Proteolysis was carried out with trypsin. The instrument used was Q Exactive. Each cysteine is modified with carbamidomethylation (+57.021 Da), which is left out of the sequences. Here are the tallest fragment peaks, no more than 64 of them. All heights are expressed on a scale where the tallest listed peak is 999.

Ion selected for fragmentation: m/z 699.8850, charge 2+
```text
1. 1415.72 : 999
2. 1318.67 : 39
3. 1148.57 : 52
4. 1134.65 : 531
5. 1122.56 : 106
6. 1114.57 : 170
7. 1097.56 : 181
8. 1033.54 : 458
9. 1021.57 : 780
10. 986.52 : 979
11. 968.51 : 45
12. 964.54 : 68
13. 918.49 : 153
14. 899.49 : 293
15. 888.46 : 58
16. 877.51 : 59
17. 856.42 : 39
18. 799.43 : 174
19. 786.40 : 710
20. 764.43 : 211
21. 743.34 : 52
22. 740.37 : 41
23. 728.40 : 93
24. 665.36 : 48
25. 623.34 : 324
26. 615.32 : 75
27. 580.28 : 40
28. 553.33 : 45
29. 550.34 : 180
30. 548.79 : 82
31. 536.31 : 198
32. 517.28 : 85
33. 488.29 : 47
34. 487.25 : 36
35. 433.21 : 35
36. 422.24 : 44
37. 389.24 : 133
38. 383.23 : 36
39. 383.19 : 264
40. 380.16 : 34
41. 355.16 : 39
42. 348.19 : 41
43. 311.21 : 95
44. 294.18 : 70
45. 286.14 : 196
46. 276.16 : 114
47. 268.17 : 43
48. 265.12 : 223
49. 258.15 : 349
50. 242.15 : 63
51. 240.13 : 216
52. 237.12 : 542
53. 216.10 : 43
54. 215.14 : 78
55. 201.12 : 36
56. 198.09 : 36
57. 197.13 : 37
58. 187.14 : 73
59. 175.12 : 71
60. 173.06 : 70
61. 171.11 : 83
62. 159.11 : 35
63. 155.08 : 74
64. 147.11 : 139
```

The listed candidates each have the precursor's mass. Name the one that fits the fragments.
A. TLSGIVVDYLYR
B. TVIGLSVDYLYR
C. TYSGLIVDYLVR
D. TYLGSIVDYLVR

Answer: D

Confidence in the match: secure, 99%
Marked peaks: [(175.12, "y1"), (237.12, "a2"), (240.13, "internal LGS-H2O"), (258.15, "internal LGS"), (265.12, "b2"), (550.34, "y4"), (665.36, "y5"), (764.43, "y6"), (877.51, "y7"), (964.54, "y8"), (1021.57, "y9"), (1134.65, "y10")]
Probably co-isolated: DGLQSIYSFLEK, charge 2, m/z 700.36; its peaks: y1 147.11, b2 173.06, y2 276.16, b3 286.14, y3 389.24, y4 536.31, y5 623.34, y6 786.40, y7 899.49, y8 986.52, y9 1114.57